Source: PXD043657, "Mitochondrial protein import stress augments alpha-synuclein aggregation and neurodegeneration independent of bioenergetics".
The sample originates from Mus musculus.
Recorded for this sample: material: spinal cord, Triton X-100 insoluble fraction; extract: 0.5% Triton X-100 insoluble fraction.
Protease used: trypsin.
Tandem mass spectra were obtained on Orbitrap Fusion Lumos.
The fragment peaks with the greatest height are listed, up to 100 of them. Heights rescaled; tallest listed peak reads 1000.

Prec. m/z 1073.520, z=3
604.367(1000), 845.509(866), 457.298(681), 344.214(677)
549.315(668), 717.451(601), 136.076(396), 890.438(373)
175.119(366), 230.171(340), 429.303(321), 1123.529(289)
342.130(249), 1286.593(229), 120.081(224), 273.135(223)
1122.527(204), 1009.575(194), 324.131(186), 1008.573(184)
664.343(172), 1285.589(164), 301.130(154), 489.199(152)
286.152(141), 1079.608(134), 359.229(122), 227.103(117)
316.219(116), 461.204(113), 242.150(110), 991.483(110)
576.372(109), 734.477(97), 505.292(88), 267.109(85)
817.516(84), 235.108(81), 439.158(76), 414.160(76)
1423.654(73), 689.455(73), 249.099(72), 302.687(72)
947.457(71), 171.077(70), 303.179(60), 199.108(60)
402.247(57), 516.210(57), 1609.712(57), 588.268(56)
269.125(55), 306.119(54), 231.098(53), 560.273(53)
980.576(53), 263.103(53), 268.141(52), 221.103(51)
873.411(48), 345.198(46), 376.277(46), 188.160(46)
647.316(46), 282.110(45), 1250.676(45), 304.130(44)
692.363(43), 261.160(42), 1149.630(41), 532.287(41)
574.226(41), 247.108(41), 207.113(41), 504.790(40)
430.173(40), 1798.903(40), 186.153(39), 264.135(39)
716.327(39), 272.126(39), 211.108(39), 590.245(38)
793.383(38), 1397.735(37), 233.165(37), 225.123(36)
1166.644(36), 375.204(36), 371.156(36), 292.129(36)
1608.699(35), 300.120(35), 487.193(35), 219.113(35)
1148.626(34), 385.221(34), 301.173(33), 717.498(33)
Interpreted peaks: 175.12: y1, 303.18: y2, 402.25: y3, 549.32: y4, 664.34: y5, 793.38: y6, 890.44: y7, 991.48: y8, 1122.53: y9, 1285.59: y10, 344.21: b1, 457.30: b2, 604.37: b3, 717.45: b4, 845.51: b5, 1008.57: b6, 1079.61: b7, 1166.64: b8, 286.15: y2-17, 385.22: y3-17, 532.29: y4-17, 647.32: y5-17, 873.41: y7-17, 1148.63: b8-18, 316.22: a1, 429.30: a2, 576.37: a3, 689.46: a4, 817.52: a5, 980.58: a6, 199.11: internal TP, 207.11: internal YA-28, 227.10: internal PE, 231.10: internal TE, 233.17: internal IF-28, 235.11: internal YA, 242.15: internal LQ, 249.10: internal EH-18, 261.16: internal IF, 263.10: internal DF, 264.14: internal QY-28, 267.11: internal EH, 272.13: internal VDG, 273.14: internal HY-28, 292.13: internal QY, 301.13: internal HY, 306.12: internal GEH-18, 324.13: internal GEH, 342.13: internal PED, 375.20: internal FVQ, 430.17: internal EHY, 439.16: internal DGEH, 487.19: internal GEHY, 489.20: internal PEDF, 588.27: internal PEDFV, 716.33: internal PEDFVQ, 120.08: immonium F, 136.08: immonium Y, 230.17: tag ion, 1009.58: b6 M+1, 1149.63: b8-18 M+1, 1286.59: y10 M+1
Proposed peptide: [+229.1629]-NIFLQYASTEVDGEHYMTPEDFVQR - 99%
Modified residues: a TMT 6/10/11-plex tag on the N-terminus
Elemental formula: C141[13C]4H213N34[15N]O46S
Intensity explained: 83%
Bonds covered: 18 of 24
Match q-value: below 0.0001
Source protein: Electrogenic aspartate/glutamate antiporter SLC25A12, mitochondrial (Slc25a12, Q8BH59)
Protein positions: 18-42
Protein's organism: Mus musculus
Neutral mass: 3217.538 Da